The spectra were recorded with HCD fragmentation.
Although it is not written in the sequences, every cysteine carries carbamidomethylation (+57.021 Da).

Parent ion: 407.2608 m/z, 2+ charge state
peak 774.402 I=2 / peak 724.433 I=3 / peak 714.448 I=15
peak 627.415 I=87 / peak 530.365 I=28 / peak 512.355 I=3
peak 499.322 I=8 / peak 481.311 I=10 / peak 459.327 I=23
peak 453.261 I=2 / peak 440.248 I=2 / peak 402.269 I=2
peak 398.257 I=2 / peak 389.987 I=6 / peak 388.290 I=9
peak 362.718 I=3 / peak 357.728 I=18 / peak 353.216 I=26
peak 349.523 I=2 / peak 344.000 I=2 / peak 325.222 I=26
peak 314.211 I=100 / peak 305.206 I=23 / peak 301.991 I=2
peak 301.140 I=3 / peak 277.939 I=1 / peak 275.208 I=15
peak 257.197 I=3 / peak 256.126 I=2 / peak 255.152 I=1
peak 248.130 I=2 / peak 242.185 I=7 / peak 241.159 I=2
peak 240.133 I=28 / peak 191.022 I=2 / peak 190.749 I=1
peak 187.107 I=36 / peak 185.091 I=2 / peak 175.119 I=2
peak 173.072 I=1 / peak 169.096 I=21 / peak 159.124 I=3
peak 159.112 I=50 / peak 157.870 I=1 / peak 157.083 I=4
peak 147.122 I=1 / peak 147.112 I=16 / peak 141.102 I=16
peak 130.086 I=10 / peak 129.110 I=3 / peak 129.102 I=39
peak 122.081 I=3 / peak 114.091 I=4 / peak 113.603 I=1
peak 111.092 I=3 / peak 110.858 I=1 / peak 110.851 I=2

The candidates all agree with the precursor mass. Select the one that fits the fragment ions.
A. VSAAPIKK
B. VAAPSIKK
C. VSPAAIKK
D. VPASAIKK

Candidate C: VSPAAIKK.

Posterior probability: 0.99
Ion assignments: y1-18 129.102 | y1-17 130.086 | y1 147.112 | a2 159.112 | b2-18 169.096 | SP internal 185.091 | b2 187.107 | PAA internal 240.133 | IK internal 242.185 | SPA internal 256.126 | y2-18 257.197 | y2 275.208 | y6^2+ 314.211 | PAAI internal 353.216 | y7^2+ 357.728 | y3 388.290 | prec-18^2+ 398.257 | y4 459.327 | PAAIK internal 481.311 | y5 530.365 | y6 627.415 | y7 714.448